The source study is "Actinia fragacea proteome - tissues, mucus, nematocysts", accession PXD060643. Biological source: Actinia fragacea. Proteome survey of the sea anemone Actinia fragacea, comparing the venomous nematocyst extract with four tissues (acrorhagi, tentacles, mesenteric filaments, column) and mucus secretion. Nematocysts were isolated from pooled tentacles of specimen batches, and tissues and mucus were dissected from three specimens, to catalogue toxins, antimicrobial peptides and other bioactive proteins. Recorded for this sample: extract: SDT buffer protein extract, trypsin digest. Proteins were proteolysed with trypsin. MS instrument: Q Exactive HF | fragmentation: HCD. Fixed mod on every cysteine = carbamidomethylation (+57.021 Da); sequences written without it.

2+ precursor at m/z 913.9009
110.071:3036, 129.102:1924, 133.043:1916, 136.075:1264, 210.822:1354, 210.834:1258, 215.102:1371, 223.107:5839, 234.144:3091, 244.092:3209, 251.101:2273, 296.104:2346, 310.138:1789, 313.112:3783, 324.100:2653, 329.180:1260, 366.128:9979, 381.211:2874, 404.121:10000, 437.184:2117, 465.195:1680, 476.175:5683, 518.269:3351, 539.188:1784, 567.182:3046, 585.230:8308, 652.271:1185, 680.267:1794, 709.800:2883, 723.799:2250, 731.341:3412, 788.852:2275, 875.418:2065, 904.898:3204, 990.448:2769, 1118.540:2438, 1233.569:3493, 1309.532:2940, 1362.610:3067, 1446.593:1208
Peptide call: SYDVEDKDLEDHFSK [99%]
Modifications: none
Calculated monoisotopic mass: 1825.8006 Da
Error: -7.3 ppm
Share of listed intensity explained: 54%
Precursor neutral mass: 1825.787 Da
Termini: one end was not made by the enzyme
Residues whose order the peaks leave open: S1-Y2, L9-D11, S14-K15
Fragment matches:
- 366.13: b3
- 223.11: a2
- 1233.57: y10
- 731.34: y12^2
- 518.27: y4
- 904.90: precursor-H2O^2
- 234.14: y2
- 1362.61: y11
- 110.07: imm. H
- 1309.53: b11
- 381.21: y3
- 990.45: y8
- 1118.54: y9
- 788.85: y13^2
- 251.10: b2
- 723.80: b12^2
- 875.42: y7
- 129.10: y1-H2O
- 465.20: b4
- 215.10: int(DV)
- 136.08: imm. Y
- 1446.59: b12